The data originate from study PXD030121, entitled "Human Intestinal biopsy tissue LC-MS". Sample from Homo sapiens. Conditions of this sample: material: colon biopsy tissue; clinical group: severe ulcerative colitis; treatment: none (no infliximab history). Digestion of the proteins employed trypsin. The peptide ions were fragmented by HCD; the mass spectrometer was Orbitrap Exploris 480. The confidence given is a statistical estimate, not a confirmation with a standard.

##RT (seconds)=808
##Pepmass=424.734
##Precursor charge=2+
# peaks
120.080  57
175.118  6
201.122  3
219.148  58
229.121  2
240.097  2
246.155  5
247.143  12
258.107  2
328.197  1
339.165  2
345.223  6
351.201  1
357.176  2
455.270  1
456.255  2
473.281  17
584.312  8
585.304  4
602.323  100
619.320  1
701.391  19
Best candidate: FVEQVAR
Conf.: 99%
PTMs: none
Chemical formula: C38H61N11O11
Calculated monoisotopic mass: 847.4552 Da
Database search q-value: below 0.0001
Protein: Collagen alpha-2(VI) chain (COL6A2, P12110)
Location: 855-861
Residues whose order the peaks leave open: none
Interpreted peaks: {"120.08": "immonium F", "175.12": "y(1)", "219.15": "a(2)", "240.10": "EQ-H2O internal", "246.16": "y(2)", "247.14": "b(2)", "258.11": "EQ internal", "328.20": "y(3)-NH3", "339.17": "VEQ-H2O internal", "345.22": "y(3)", "351.20": "y(6)²⁺", "357.18": "VEQ internal", "455.27": "y(4)-H2O", "456.26": "y(4)-NH3", "473.28": "y(4)", "584.31": "y(5)-H2O", "585.30": "b(5)-H2O", "602.32": "y(5)", "701.39": "y(6)"}